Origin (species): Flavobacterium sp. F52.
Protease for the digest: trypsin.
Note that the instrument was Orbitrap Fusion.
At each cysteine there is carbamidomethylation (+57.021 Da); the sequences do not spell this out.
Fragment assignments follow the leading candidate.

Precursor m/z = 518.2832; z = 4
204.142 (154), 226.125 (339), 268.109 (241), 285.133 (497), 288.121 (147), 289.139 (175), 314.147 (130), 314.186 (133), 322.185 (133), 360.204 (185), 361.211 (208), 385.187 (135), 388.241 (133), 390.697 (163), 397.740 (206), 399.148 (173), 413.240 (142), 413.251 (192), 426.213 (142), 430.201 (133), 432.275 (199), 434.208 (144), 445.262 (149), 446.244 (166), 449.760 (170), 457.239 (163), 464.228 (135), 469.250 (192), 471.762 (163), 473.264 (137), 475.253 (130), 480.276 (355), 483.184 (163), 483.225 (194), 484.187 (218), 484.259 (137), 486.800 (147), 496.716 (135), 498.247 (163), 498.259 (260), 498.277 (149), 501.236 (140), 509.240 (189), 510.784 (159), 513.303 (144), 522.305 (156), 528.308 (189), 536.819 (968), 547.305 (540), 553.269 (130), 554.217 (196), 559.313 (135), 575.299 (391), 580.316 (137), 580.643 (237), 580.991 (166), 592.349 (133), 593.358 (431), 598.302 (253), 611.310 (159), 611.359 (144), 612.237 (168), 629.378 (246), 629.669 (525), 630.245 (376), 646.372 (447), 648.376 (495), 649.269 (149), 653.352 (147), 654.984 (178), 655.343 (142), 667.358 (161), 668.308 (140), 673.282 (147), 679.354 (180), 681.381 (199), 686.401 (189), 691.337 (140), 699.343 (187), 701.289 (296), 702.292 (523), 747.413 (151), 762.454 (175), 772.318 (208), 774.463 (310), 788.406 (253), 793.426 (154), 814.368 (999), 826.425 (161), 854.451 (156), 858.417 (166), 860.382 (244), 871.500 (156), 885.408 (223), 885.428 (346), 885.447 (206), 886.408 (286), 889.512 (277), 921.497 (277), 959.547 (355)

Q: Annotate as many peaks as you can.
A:
- 432.28: y4
- 547.31: y5 +D
- 646.37: y6 +V
- 774.46: y7 +K
- 959.55: y9 +AN
- 480.28: y9^2
- 536.82: y10^2 +I
- 593.36: y11^2 +L
- 686.40: y13^2 +DA
- 580.32: y16^3 +HET
- 469.25: b4
- 598.30: b5 +E
- 699.34: b6 +T
- 814.37: b7 +D
- 885.41: b8 +A
- 580.64: b16^3
- 871.50: y8-17
- 471.76: y9-17^2
- 528.31: y10-17^2
- 314.19: b3-18
- 226.13: b4-18^2
- 434.21: b8-18^2
- 413.24: DALI internal
- 413.25: ANKV internal
- 457.24: NKVD internal
- 483.18: HETD internal

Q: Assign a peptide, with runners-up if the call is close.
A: AIFHETDALIANKVDTALK 0.99

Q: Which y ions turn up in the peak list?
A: y4, y5, y6, y7, y9, y10, y11, y13 and y16.

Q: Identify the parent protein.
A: Triosephosphate isomerase (tpiA, A0ABY0LFS2, Flavobacterium anhuiense), residues 100 to 118; it is shared, with other genes numbering 1.

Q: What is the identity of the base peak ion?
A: The signal at m/z 814.368 is annotated b7: the first 7 residues (AIFHETD), charge 1+.